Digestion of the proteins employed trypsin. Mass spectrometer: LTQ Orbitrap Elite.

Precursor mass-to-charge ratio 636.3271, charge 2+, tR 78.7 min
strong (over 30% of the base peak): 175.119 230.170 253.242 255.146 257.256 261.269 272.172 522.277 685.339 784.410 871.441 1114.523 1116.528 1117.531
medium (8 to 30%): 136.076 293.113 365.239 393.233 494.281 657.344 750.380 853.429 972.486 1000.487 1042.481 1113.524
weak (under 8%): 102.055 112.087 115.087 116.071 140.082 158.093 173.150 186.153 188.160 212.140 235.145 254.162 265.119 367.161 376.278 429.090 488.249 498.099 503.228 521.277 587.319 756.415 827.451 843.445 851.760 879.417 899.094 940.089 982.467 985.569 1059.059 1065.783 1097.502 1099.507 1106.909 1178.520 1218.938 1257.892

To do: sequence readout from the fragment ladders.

The precursor appears at m/z 636.3271 with charge 2+; its neutral mass is 1270.640 Da.

From a start of water plus a proton (19.018), the y ions read from the C-terminal end:
y1 175.119: +156.101 = R
y2 272.172: +97.053 = P
y4 488.249: +216.077 = a gap consistent with D + T, or E + S
y5 587.319: +99.070 = V
y6 750.380: +163.061 = Y
y7 879.417: +129.037 = E
The whole peptide (MH+) lies 392.23 above the last y ion, matching Y with the terminal +229.16

b ladder (N-terminus first), start = proton (1.007):
b1 393.233: +392.226 = Y with the terminal +229.16
b2 522.277: +129.044 = E
b3 685.339: +163.062 = Y
b4 784.410: +99.071 = V
b5 871.441: +87.031 = S
b6 1000.487: +129.046 = E
Remainder from the last b ion to MH+ minus water: 253.15 = a gap consistent with P + R

The peptide matched here is [+229.1629]-YEYVSEPR; its mass is calculated as 1270.640 Da.

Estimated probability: 0.99
Fragment annotation:
- 175.119: y1
- 272.172: y2
- 488.249: y4
- 587.319: y5
- 750.380: y6
- 879.417: y7
- 393.233: b1
- 522.277: b2
- 685.339: b3
- 784.410: b4
- 871.441: b5
- 1000.487: b6
- 158.093: y1-NH3
- 254.162: y2-H2O
- 255.146: y2-NH3
- 853.429: b5-H2O
- 982.467: b6-H2O
- 365.239: a1
- 494.281: a2
- 657.344: a3
- 756.415: a4
- 843.445: a5
- 972.486: a6
- 265.119: EY-CO internal
- 293.113: EY internal
- 102.055: imm(E)
- 112.087: imm(R-NH3)
- 136.076: imm(Y)
- 230.170: intact tag